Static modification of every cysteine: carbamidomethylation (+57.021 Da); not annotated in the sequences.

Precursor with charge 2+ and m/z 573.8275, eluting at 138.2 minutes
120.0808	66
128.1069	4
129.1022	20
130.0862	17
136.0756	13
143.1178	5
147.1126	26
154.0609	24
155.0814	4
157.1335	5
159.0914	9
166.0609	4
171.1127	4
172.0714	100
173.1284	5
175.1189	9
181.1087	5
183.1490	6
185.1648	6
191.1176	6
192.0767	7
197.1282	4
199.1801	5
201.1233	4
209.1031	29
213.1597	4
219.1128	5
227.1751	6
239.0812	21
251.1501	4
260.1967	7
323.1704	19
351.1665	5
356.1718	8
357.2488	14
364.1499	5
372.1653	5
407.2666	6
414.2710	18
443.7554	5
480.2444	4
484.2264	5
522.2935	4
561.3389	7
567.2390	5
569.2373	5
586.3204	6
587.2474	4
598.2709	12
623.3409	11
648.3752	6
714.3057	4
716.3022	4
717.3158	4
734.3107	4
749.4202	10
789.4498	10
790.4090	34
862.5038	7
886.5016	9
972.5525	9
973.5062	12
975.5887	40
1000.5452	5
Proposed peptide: [+42.0106]-ELLTSFGPLK
Estimated confidence: 90%
Modifications: acetylation on the N-terminus | Chemical formula: C54H87N11O16 | Calculated mass: 1145.6332 Da | Share of listed intensity explained: 33% | Bonds covered: 9 of 9 | From protein: Splicing factor U2AF 65 kDa subunit (U2AF2, P26368) | Organism: Homo sapiens | Measured neutral mass: 1145.640 Da | Stretches of unproven order: none
Ions assigned: 147.1126 is y_1; 260.1967 is y_2; 357.2488 is y_3; 414.2710 is y_4; 561.3389 is y_5; 648.3752 is y_6; 749.4202 is y_7; 862.5038 is y_8; 975.5887 is y_9; 1000.5452 is b_9; 129.1022 is y_1-H2O; 130.0862 is y_1-NH3; 120.0808 is Imm-F

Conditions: Biological source: Homo sapiens. Sample conditions: run type: fraction series; strain: HEK293; material: cells; dose: 250 µg peptide; fraction: 06. The proteins had been digested by trypsin. Fragmentation type: HCD.